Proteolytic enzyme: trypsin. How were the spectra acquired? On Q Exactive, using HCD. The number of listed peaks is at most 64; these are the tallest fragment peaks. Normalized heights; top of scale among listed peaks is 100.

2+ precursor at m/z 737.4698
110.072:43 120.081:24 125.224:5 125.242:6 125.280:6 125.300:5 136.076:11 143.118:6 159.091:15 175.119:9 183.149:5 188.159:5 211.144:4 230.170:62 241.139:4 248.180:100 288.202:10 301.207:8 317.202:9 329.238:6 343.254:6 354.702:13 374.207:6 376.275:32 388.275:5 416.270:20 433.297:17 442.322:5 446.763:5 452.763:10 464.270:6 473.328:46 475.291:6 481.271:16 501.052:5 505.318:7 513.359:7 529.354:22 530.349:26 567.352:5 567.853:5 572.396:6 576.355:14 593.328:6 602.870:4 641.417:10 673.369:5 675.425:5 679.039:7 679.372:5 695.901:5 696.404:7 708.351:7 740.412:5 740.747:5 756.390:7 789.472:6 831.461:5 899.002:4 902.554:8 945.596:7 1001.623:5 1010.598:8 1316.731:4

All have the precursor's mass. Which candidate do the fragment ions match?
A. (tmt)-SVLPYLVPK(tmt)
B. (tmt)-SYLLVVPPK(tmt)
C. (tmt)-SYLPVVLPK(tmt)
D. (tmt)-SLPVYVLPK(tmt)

A, namely (tmt)-SVLPYLVPK(tmt).

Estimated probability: 90%
Fragment matches:
tag ion 230.170
y2 473.328
y1 376.275
b3 529.354
b2 416.270
imm. Y 136.076
b1 317.202
b6 902.554
y6 945.596
LPY internal 374.207
b5 789.472
y3 572.396
b7 1001.623
a2 388.275